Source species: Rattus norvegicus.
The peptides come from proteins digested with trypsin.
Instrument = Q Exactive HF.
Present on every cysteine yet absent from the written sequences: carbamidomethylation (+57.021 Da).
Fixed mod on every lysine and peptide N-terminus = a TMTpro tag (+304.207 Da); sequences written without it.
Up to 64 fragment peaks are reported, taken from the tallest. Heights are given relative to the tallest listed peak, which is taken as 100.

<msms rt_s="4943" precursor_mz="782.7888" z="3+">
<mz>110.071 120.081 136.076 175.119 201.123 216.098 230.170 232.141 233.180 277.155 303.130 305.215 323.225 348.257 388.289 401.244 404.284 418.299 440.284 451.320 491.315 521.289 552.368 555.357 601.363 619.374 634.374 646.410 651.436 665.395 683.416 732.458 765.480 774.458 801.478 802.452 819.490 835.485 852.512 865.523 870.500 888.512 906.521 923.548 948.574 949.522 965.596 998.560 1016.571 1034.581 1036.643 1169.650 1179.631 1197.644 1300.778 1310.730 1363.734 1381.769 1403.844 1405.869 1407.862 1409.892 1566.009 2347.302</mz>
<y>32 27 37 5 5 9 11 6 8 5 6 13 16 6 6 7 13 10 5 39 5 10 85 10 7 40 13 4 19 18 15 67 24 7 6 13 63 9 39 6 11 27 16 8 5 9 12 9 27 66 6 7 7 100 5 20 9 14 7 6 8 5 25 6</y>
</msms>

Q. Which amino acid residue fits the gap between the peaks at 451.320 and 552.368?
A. The residue matching the gap of 101.048 is threonine (T), residue mass 101.048.

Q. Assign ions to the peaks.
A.
b8: 1197.644
y2: 552.368
b4: 732.458
b7: 1034.581
b5: 819.490
b3: 619.374
y1: 451.320
y5: 852.512
imm. Y: 136.076
b6-H2O: 888.512
b7-H2O: 1016.571
y4: 765.480
b9: 1310.730
y3: 651.436
b6: 906.521
b10: 1381.769
b1: 404.284
tag ion: 305.215
y6: 965.596
internal-SQ: 216.098
y5-NH3: 835.485
a8: 1169.650
b8-H2O: 1179.631
b3-H2O: 601.363
b5-H2O: 801.478
internal-SSQ: 303.130
y6-NH3: 948.574
internal-YL: 277.155
b2: 491.315
internal-LS: 201.123

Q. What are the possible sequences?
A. VSQLSSQYLALSNVTK, probability 99%

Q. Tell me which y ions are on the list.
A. y1, y2, y3, y4, y5 and y6.

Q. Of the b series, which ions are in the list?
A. b1, b2, b3, b4, b5, b6, b7, b8, b9 and b10.

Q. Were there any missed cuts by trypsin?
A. None.

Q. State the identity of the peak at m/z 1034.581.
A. Peak m/z 1034.581 -> b7: the first 7 residues (VSQLSSQ), charge 1+.